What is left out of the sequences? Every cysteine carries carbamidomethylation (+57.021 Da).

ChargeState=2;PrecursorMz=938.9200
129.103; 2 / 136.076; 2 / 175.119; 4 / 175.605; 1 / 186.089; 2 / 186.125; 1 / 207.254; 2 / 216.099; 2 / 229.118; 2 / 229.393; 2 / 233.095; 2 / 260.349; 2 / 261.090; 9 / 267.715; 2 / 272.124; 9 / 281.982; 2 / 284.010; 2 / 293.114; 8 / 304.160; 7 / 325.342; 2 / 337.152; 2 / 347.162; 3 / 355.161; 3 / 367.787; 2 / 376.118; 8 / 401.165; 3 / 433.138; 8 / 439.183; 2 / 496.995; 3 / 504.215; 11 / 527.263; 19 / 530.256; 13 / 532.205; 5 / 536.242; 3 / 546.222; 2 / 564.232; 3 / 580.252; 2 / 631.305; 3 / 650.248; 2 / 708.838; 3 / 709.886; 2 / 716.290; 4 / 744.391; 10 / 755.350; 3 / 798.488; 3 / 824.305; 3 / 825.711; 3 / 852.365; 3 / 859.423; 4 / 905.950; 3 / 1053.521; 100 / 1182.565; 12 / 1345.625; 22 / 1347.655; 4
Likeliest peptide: MEDGVYEPPDLTPEER [very strong]
Modified residues: none
Calculated monoisotopic mass: 1875.8197 Da
Intensity explained: 78%
Cleavages seen: 12 of 15
Protein match: Cytohesin-2 (CYTH2, Q99418)
Location: 1-16
Organism: Homo sapiens
Neutral mass: 1875.825 Da
Stretches of unproven order: M1-E2, P13-E14
Marked peaks: 136.08 [Y immonium], 175.12 [y1], 229.12 [int DL], 233.10 [a2], 261.09 [b2], 272.12 [int DGV], 293.11 [int YE], 304.16 [y2], 376.12 [b3], 401.17 [int EDGV], 433.14 [b4], 439.18 [int EPPD], 504.22 [a5], 527.26 [y9 2+], 530.26 [y4], 532.21 [b5], 631.31 [y5], 744.39 [y6], 824.31 [b7], 859.42 [y7], 1053.52 [y9], 1182.57 [y10], 1345.63 [y11]

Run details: Sample origin: Homo sapiens. Proteolysis was carried out with trypsin. The spectra were recorded with HCD fragmentation.